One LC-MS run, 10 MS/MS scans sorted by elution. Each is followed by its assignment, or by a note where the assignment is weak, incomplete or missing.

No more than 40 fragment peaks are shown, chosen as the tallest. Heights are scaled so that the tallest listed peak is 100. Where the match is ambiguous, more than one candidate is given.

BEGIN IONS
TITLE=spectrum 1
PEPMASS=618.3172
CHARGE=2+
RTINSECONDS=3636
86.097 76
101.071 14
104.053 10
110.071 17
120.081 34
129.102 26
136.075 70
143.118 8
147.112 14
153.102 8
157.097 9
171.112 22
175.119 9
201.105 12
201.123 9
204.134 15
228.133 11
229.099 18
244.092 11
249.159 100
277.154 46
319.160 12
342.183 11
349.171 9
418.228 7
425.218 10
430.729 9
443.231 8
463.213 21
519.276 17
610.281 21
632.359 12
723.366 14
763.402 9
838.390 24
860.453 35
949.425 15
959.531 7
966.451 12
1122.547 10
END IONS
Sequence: LGVQDLFNS(fo)SK - 0.45; LGVQDLFNSS(fo)K - 0.45
The fragments leave the site open.
Precursor neutral mass: 1234.620 Da
Fragment assignments (best match): L/I immonium 86.10, F immonium 120.08, y1-H2O+ 129.10, y7+ 838.39, b2+ 171.11, y4+ 463.21, y5+ 610.28, y8-NH3+ 949.43, Q immonium 101.07, y1+ 147.11, y6+ 723.37, y8+ 966.45, y10+ 1122.55, y3+ 349.17, b2-H2O+ 153.10, a2+ 143.12

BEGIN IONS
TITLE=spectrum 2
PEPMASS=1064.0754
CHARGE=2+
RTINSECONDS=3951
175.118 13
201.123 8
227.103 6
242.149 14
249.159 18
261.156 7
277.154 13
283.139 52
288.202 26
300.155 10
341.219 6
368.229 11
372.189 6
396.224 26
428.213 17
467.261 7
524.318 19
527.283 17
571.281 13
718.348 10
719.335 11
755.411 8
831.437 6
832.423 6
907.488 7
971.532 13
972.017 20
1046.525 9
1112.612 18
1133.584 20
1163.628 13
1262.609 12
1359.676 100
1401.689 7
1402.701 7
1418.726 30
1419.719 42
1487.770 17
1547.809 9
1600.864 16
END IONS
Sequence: ALPGQLKPFETLLSQ(deam)NQGGK - 0.30; ALPGQLKPFETLLSQN(deam)QGGK - 0.30; ALPGQLKPFETLLSQNQ(deam)GGK - 0.25
The fragments leave the site open.
Precursor neutral mass: 2126.136 Da
Fragment assignments (best match): y13+ 1419.72, y18++ 972.02, y7+ 719.34, y14+ 1547.81, y13-NH3+ 1402.70, y3+ 261.16, y13-H2O+ 1401.69, b5+ 467.26, y8+ 832.42, y4-NH3+ 372.19

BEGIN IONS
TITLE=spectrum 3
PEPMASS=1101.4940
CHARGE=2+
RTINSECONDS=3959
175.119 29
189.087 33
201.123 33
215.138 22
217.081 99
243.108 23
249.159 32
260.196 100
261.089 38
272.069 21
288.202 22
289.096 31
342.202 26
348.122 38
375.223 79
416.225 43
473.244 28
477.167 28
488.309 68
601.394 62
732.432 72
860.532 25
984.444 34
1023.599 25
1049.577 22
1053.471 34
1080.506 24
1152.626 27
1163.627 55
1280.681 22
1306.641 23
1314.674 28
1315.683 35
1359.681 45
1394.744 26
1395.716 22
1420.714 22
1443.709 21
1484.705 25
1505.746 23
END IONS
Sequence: none found
Precursor neutral mass: 2200.973 Da

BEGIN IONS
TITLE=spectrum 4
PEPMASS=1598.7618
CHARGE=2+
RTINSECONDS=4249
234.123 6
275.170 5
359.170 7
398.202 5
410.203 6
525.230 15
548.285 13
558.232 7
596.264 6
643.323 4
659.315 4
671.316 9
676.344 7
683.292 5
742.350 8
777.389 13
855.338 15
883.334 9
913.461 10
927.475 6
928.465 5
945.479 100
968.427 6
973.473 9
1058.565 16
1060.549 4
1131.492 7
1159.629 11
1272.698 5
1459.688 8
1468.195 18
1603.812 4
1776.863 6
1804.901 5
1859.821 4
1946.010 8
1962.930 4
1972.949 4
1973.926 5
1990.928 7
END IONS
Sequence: NFPPSQDASGDLYTTS(fo)SQLTLPATQC(cam)LAGK - 0.10; NFPPSQDASGDLYTTSS(fo)QLTLPATQC(cam)LAGK - 0.10; NFPPSQDASGDLYTT(fo)SSQLTLPATQC(cam)LAGK - 0.05; NFPPSQDASGDLYT(fo)TSSQLTLPATQC(cam)LAGK - 0.05
The fragments leave the site open.
Precursor neutral mass: 3195.509 Da
Fragment assignments (best match): y9+ 945.48, y28++ 1468.20, y10+ 1058.57, PPSQD internal 525.23, y7+ 777.39, y5+ 548.29, b6+ 671.32, y28-NH3++ 1459.69, y6+ 676.34, b3+ 359.17, PATQC(cam) internal 558.23, PPSQ internal 410.20, PPSQDA internal 596.26, a2+ 234.12, y9-H2O+ 927.48, y12+ 1272.70, PATQ internal 398.20, y3+ 275.17, y17+ 1804.90, a6+ 643.32, y6-NH3+ 659.32

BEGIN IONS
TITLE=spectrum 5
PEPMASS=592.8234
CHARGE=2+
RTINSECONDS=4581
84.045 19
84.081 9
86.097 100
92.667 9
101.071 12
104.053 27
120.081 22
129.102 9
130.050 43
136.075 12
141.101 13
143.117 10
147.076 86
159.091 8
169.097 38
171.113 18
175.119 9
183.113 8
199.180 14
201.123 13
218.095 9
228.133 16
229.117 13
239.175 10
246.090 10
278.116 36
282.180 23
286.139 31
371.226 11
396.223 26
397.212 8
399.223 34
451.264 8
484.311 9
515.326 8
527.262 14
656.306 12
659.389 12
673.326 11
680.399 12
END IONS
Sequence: IGLDLPALNMQ - 0.99
Share of listed intensity explained: 80%
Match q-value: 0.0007
Precursor neutral mass: 1183.632 Da
Fragment assignments: L/I immonium 86.10, y1+ 147.08, y1-NH3+ 130.05, PA internal 169.10, y2+ 278.12, b4+ 399.22, GLD internal 286.14, M immonium 104.05, PALN internal 396.22, LPA internal 282.18, Q-NH3 immonium 84.05, b2+ 171.11, LN internal 228.13, PALNM internal 527.26, PA-CO internal 141.10, LD internal 229.12, LD-CO internal 201.12, Q immonium 101.07, b7+ 680.40, y6-NH3+ 656.31, a4+ 371.23, y6+ 673.33, a2+ 143.12, NM internal 246.09, NM-CO internal 218.10

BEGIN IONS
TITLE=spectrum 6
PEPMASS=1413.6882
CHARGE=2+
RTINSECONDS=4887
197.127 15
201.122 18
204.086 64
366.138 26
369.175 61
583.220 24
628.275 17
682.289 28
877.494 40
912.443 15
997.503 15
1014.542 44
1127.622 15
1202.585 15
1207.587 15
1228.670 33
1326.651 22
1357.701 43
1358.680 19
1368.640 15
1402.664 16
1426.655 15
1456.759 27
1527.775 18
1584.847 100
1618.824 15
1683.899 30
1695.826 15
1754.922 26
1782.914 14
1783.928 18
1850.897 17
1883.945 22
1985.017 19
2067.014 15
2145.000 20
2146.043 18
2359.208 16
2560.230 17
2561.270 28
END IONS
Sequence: C(pyrocam)APGVDVC(cam)TEAVGAVETIHGQFSLAVR - 0.50
Precursor neutral mass: 2825.362 Da
Fragment assignments: y15+ 1584.85, PGVD internal 369.18, y9+ 1014.54, y12+ 1357.70, y8+ 877.49, y11+ 1228.67, y16+ 1683.90, b7+ 682.29, y13+ 1456.76, y17+ 1754.92, b6+ 583.22, b26++ 1326.65, y19+ 1985.02, SL internal 201.12, PGVDVC(cam) internal 628.28, y22+ 2359.21, y10+ 1127.62, y9-NH3+ 997.50

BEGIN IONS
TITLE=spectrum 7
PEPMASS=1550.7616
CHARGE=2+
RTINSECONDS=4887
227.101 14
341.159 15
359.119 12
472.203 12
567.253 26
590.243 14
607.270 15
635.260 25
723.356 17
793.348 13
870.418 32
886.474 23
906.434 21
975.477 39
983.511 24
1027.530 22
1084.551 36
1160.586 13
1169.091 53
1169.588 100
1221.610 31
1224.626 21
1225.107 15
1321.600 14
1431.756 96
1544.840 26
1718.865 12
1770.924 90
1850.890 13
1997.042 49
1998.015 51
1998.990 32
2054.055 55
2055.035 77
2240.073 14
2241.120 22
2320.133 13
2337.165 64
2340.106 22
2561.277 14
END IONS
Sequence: LDENYQPWGPEPELPLHTLFFNTWR via the M+1 peak - 0.98
Share of listed intensity explained: 69%
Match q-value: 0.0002
Precursor neutral mass: 3099.509 Da (M+1 peak)
Fragment assignments: y19++ 13C 1169.59, y11+ 1431.76, y14+ 1770.92, y19+ 2337.17, y17+ 2054.06, y19++ 1169.09, y16+ 1997.04, y8+ 1084.55, y6+ 870.42, y9+ 1221.61, y12+ 1544.84, PWGPE internal 567.25, b5+ 635.26, y7+ 983.51, y17++ 1027.53, y20-NH3++ 1224.63, y5+ 723.36, PWG internal 341.16, a5+ 607.27, PE internal 227.10, y19-NH3++ 1160.59, y19-NH3+ 2320.13, b4+ 472.20, DEN internal 359.12

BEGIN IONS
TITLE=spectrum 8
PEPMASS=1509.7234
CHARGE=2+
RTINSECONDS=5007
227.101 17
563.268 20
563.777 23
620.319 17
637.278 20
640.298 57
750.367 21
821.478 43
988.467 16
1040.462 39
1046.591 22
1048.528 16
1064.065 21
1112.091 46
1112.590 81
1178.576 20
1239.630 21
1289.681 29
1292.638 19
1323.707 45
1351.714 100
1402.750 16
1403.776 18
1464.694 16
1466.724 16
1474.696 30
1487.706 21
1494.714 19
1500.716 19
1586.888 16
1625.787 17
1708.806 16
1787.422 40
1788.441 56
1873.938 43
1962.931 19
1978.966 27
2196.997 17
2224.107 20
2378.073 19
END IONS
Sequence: SSPRPDGVEDSTEFVSFFPDFLWTVR via the M+1 peak - 0.60
Precursor neutral mass: 3017.432 Da (M+1 peak)
Fragment assignments: b6+ 640.30, y6+ 821.48, y15-NH3+ 1873.94, b10+ 1040.46, prec-NH3++ 1500.72, b20+ 2197.00

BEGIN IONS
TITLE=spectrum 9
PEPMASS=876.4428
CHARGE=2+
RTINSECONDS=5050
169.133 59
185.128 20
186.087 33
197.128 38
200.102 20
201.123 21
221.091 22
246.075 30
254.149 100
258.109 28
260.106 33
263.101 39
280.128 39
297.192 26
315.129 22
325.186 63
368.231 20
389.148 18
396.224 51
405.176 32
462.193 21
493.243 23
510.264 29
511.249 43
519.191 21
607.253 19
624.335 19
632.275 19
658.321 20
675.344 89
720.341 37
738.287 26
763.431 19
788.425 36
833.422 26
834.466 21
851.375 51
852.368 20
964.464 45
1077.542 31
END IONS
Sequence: LAMQEFMILPVGAANF - 0.90
Share of listed intensity explained: 56%
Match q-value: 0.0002
Precursor neutral mass: 1750.871 Da
Fragment assignments: PVG internal 254.15, y7+ 675.34, PVGA internal 325.19, b7+ 851.38, PVGAA internal 396.22, b8+ 964.46, y2+ 280.13, y2-NH3+ 263.10, b6+ 720.34, y8+ 788.43, y4-NH3+ 405.18, b9+ 1077.54, PVGAAN internal 510.26, y5-NH3+ 462.19, y7-NH3+ 658.32, GAA internal 200.10, b2+ 185.13, MQE internal 389.15

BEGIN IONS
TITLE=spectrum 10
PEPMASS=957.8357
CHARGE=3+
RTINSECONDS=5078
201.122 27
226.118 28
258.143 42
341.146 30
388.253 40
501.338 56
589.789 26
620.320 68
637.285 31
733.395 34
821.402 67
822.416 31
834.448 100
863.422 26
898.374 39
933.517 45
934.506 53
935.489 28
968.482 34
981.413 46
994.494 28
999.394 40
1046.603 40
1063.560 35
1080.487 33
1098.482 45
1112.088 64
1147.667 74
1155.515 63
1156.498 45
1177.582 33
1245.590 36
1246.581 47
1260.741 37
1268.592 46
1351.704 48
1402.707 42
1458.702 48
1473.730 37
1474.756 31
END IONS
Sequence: HVGTEGS(fo)MATVGLSQQLFDSALLLLQK - 0.20; HVGT(fo)EGSMATVGLSQQLFDSALLLLQK - 0.15
The fragments leave the site open.
Precursor neutral mass: 2870.485 Da
Fragment assignments (best match): y10+ 1147.67, b12+ 1155.52, y4+ 501.34, b13+ 1268.59, b10-H2O+ 981.41, b11+ 1098.48, y2-NH3+ 258.14, y3+ 388.25, b9+ 898.37, y11+ 1260.74, b11-H2O+ 1080.49, b23-NH3++ 1177.58

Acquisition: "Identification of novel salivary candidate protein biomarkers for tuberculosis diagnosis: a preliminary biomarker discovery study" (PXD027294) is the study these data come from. Source species: Homo sapiens. Sample details: material: saliva. Protease used: trypsin. Instrument: Q Exactive; fragmentation: HCD.